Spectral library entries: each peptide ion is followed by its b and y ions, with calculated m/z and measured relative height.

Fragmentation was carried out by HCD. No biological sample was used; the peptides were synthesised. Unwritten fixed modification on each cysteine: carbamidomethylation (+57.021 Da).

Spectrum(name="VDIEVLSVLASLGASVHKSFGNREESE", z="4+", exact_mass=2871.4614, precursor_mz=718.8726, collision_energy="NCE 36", peaks={148.0604: (6, "y1"), 215.1026: (30, "b2"), 235.0925: (4, "y2"), 328.1867: (16, "b3"), 457.2293: (36, "b4"), 526.2499: (9, "y14+++"), 556.2977: (15, "b5"), 591.7729: (5, "y10++"), 649.2787: (7, "y5"), 660.3024: (40, "y11++"), 669.3818: (8, "b6"), 673.3361: (5, "y19+++"), 709.8366: (8, "y12++"), 753.3526: (19, "y13++"), 756.4138: (6, "b7"), 788.8712: (12, "y14++"), 817.3819: (100, "y15++"), 820.3431: (20, "y7"), 855.4822: (7, "b8"), 873.9239: (30, "y16++"), 917.4399: (70, "y17++"), 952.9585: (77, "y18++"), 967.4116: (20, "y8"), 1009.5005: (50, "y19++"), 1054.4436: (86, "y9"), 1059.0347: (9, "y20++"), 1102.5508: (28, "y21++"), 1159.0928: (11, "y22++"), 1182.5386: (55, "y10"), 1208.6270: (7, "y23++"), 1319.5974: (55, "y11"), 1418.6659: (5, "y12"), 1505.6979: (8, "y13"), 1633.7565: (13, "y15")})

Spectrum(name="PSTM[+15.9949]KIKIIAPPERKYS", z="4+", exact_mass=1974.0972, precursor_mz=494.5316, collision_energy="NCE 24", peaks={106.0499: (10, "y1"), 185.0921: (10, "b2"), 269.1132: (4, "y2"), 277.1583: (14, "y4++"), 281.1387: (2, "b5++"), 337.6807: (4, "b6++"), 367.2230: (3, "b10+++"), 391.8924: (2, "y10+++"), 399.5739: (13, "b11+++"), 401.7282: (20, "b7++"), 434.5907: (8, "y11+++"), 438.7323: (46, "y7++"), 458.2702: (14, "b8++"), 472.2854: (8, "y12+++"), 474.2509: (19, "y8++"), 514.8123: (8, "b9++"), 530.7929: (17, "y9++"), 550.3308: (31, "b10++"), 553.3093: (3, "y4"), 561.2701: (6, "b5"), 563.9955: (7, "y14+++"), 569.6710: (6, "b15+++"), 587.3350: (27, "y10++"), 597.6781: (45, "y15+++"), 598.8572: (3, "b11++"), 624.0255: (16, "b16+++"), 626.6888: (100, "y16+++"), 651.3824: (15, "y11++"), 674.3542: (4, "b6"), 682.3519: (3, "y5"), 707.9245: (3, "y12++"), 711.9049: (4, "b13++"), 779.4046: (16, "y6"), 876.4574: (14, "y7"), 947.4945: (5, "y8")})

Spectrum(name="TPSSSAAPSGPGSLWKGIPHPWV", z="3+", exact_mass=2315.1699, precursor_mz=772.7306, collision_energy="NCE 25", peaks={199.1077: (21, "b2"), 286.1397: (12, "b3"), 304.1656: (8, "y2"), 373.1718: (15, "b4"), 401.2183: (100, "y3"), 460.2038: (9, "b5"), 531.2409: (9, "b6"), 602.2780: (32, "b7"), 635.3300: (27, "y5"), 805.4355: (21, "y7"), 841.4308: (14, "b18++"), 857.9568: (89, "y16++"), 893.4754: (48, "y17++"), 928.9940: (26, "y18++"), 933.5305: (9, "y8"), 958.4867: (44, "b20++"), 972.5099: (34, "y19++"), 1007.0131: (10, "b21++"), 1016.0260: (19, "y20++"), 1059.5420: (30, "y21++"), 1119.6099: (9, "y9"), 1383.6539: (7, "b15")})

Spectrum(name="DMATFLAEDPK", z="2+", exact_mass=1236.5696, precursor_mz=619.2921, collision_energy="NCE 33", peaks={147.1128: (5, "y1"), 244.1656: (100, "y2"), 247.0747: (66, "b2"), 318.1118: (21, "b3"), 359.1925: (10, "y3"), 419.1595: (8, "b4"), 488.2351: (8, "y4"), 559.2722: (29, "y5"), 566.2279: (1, "b5"), 672.3563: (29, "y6"), 679.3120: (1, "b6"), 819.4247: (32, "y7"), 920.4724: (32, "y8"), 991.5095: (31, "y9")})

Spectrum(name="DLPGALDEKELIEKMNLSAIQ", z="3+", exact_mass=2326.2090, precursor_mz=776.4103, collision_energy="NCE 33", peaks={147.0764: (100, "y1"), 229.1183: (63, "b2"), 260.1605: (30, "y2"), 326.1711: (5, "b3"), 383.1925: (9, "b4"), 418.2296: (3, "y4"), 454.2296: (69, "b5"), 567.3137: (9, "b6"), 712.3694: (8, "b13++"), 811.3832: (5, "b8"), 841.9371: (22, "b15++"), 898.9586: (11, "b16++"), 955.5006: (6, "b17++"), 1034.5352: (15, "b19++"), 1050.0563: (9, "y19++"), 1068.5208: (11, "b10"), 1181.6049: (8, "b11"), 1294.6890: (8, "b12")})

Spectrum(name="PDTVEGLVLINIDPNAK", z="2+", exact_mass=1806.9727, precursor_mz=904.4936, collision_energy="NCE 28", peaks={147.1128: (20, "y1"), 213.0870: (28, "b2"), 218.1499: (23, "y2"), 314.1347: (27, "b3"), 413.2031: (39, "b4"), 429.2456: (100, "y4"), 542.2457: (41, "b5"), 544.2725: (36, "y5"), 712.3512: (44, "b7"), 771.3995: (53, "y7"), 811.4196: (53, "b8"), 884.4836: (56, "y8"), 924.5037: (31, "b9"), 997.5677: (98, "y9"), 1096.6361: (83, "y10"), 1266.7416: (55, "y12"), 1395.7842: (94, "y13")})

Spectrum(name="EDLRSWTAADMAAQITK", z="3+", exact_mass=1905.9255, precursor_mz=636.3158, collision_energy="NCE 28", peaks={147.1128: (31, "y1"), 245.0768: (4, "b2"), 248.1605: (20, "y2"), 361.2445: (6, "y3"), 381.7126: (4, "y7++"), 444.7141: (5, "b7++"), 489.3031: (11, "y4"), 515.7513: (3, "b9++"), 560.3402: (74, "y5"), 573.2647: (23, "b10++"), 601.2940: (13, "b5"), 631.3774: (100, "y6"), 762.4178: (49, "y7"), 787.3734: (12, "b6"), 877.4448: (67, "y8"), 888.4210: (26, "b7"), 948.4819: (40, "y9"), 959.4581: (39, "b8"), 1019.5190: (15, "y10"), 1030.4952: (7, "b9"), 1145.5222: (36, "b10")})

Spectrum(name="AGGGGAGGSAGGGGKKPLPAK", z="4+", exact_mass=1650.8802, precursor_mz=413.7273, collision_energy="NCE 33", peaks={129.0659: (22, "b2"), 147.1128: (32, "y1"), 186.0873: (8, "b3"), 218.1499: (14, "y2"), 243.1088: (8, "b4"), 300.1302: (23, "b5"), 315.2027: (62, "y3"), 448.2898: (11, "y9++"), 476.8005: (9, "y10++"), 505.3113: (100, "y11++"), 525.3395: (15, "y5"), 540.8298: (41, "y12++"), 584.3458: (15, "y13++"), 612.8566: (27, "y14++"), 641.3673: (48, "y15++")})

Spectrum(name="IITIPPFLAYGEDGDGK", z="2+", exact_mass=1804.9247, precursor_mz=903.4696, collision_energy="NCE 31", peaks={147.1128: (1, "y1"), 204.1343: (8, "y2"), 227.1754: (36, "b2"), 319.1612: (1, "y3"), 328.2231: (53, "b3"), 376.1827: (6, "y4"), 441.3072: (2, "b4"), 491.2096: (4, "y5"), 620.2522: (1, "y6"), 634.7933: (7, "y12++"), 677.2737: (11, "y7"), 683.3197: (89, "y13++"), 739.8618: (1, "y14++"), 840.3370: (12, "y8"), 911.3741: (13, "y9"), 1024.4581: (7, "y10"), 1171.5266: (6, "y11"), 1268.5793: (15, "y12"), 1365.6321: (100, "y13"), 1478.7162: (2, "y14"), 1579.7639: (3, "y15"), 1659.8264: (1, "b16")})

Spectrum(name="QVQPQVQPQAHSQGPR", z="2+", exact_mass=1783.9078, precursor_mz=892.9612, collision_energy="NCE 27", peaks={228.1343: (11, "b2"), 329.1932: (4, "y3"), 356.1928: (25, "b3"), 453.2456: (19, "b4"), 457.2518: (3, "y4"), 544.2838: (6, "y5"), 581.3042: (4, "b5"), 680.3726: (8, "b6"), 681.3427: (10, "y6"), 715.3684: (100, "y13++"), 752.3798: (4, "y7"), 779.3976: (17, "y14++"), 808.4312: (9, "b7"), 977.4911: (73, "y9"), 1105.5497: (33, "y10"), 1204.6182: (9, "y11"), 1429.7295: (57, "y13")})

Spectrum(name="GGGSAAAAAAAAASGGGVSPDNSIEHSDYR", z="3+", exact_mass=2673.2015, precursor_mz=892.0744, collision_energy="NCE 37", peaks={115.0502: (4, "b2"), 172.0717: (7, "b3"), 175.1190: (13, "y1"), 259.1037: (12, "b4"), 330.1408: (13, "b5"), 338.1823: (100, "y2"), 401.1779: (13, "b6"), 453.2092: (5, "y3"), 472.2150: (13, "b7"), 540.2413: (18, "y4"), 543.2521: (15, "b8"), 560.7545: (3, "y9++"), 614.2892: (13, "b9"), 618.2680: (3, "y10++"), 666.7944: (9, "y11++"), 677.3002: (34, "y5"), 685.3264: (8, "b10"), 710.3104: (10, "y12++"), 756.3635: (6, "b11"), 788.3553: (6, "y14++"), 806.3428: (26, "y6"), 816.8661: (2, "y15++"), 827.4006: (3, "b12"), 845.3768: (3, "y16++"), 888.8928: (3, "y17++"), 919.4268: (9, "y7"), 924.4114: (5, "y18++"), 1006.4589: (10, "y8"), 1066.4856: (1, "y22++"), 1120.5018: (23, "y9"), 1137.5227: (2, "y24++"), 1156.5342: (2, "b17"), 1235.5287: (8, "y10"), 1332.5815: (45, "y11"), 1419.6135: (28, "y12"), 1518.6819: (3, "y13"), 1575.7034: (5, "y14"), 1632.7249: (5, "y15"), 1689.7463: (6, "y16"), 1776.7783: (6, "y17"), 1847.8154: (3, "y18"), 1918.8525: (2, "y19")})

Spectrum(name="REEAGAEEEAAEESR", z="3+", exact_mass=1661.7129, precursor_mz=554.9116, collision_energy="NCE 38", peaks={175.1190: (19, "y1"), 243.6190: (1, "b4++"), 260.6217: (1, "y4++"), 262.1510: (55, "y2"), 272.1297: (5, "b5++"), 286.1510: (4, "b2"), 296.1403: (2, "y5++"), 307.6483: (2, "b6++"), 372.1696: (4, "b7++"), 391.1936: (40, "y3"), 415.1936: (14, "b3"), 436.6909: (2, "b8++"), 486.2307: (13, "b4"), 501.2122: (1, "b9++"), 520.2361: (64, "y4"), 543.2521: (64, "b5"), 591.2733: (100, "y5"), 614.2892: (93, "b6"), 662.3104: (86, "y6"), 743.3318: (97, "b7"), 791.3530: (37, "y7"), 872.3745: (58, "b8"), 920.3956: (16, "y8"), 1001.4171: (24, "b9"), 1049.4382: (2, "y9"), 1072.4541: (3, "b10"), 1143.4912: (1, "b11")})

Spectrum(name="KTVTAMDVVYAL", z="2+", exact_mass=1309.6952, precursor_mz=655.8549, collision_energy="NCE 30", peaks={132.1019: (20, "y1"), 203.1390: (44, "y2"), 329.2183: (2, "b3"), 366.2024: (14, "y3"), 374.1889: (2, "b7++"), 423.7231: (11, "b8++"), 430.2660: (2, "b4"), 473.2573: (14, "b9++"), 501.3031: (5, "b5"), 554.7890: (5, "b10++"), 590.3076: (2, "b11++"), 632.3436: (5, "b6"), 747.3705: (14, "b7"), 810.4066: (1, "y7"), 846.4390: (44, "b8"), 945.5074: (100, "b9"), 1081.5598: (2, "y10"), 1108.5707: (28, "b10"), 1179.6078: (9, "b11")})

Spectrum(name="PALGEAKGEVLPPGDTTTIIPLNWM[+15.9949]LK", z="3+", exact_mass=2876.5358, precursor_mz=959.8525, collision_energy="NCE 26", peaks={147.1128: (4, "y1"), 169.0972: (6, "b2"), 260.1969: (3, "y2"), 282.1812: (6, "b3"), 459.2493: (9, "y7++"), 476.7585: (3, "b10++"), 515.7913: (3, "y8++"), 533.3006: (3, "b11++"), 539.2824: (4, "b6"), 581.8270: (8, "b12++"), 658.8641: (3, "b14++"), 667.3774: (5, "b7"), 707.3545: (5, "y5"), 716.3776: (5, "b15++"), 766.9014: (10, "b16++"), 817.4252: (12, "b17++"), 820.4386: (3, "y6"), 867.9491: (22, "b18++"), 906.9819: (95, "y16++"), 917.4913: (100, "y7"), 924.4911: (18, "b19++"), 952.5098: (16, "b10"), 963.5239: (5, "y17++"), 981.0331: (10, "b20++"), 1030.5754: (39, "y8"), 1065.5939: (97, "b11"), 1143.6594: (11, "y9"), 1162.6466: (6, "b12"), 1244.7072: (11, "y10"), 1345.7548: (6, "y11")})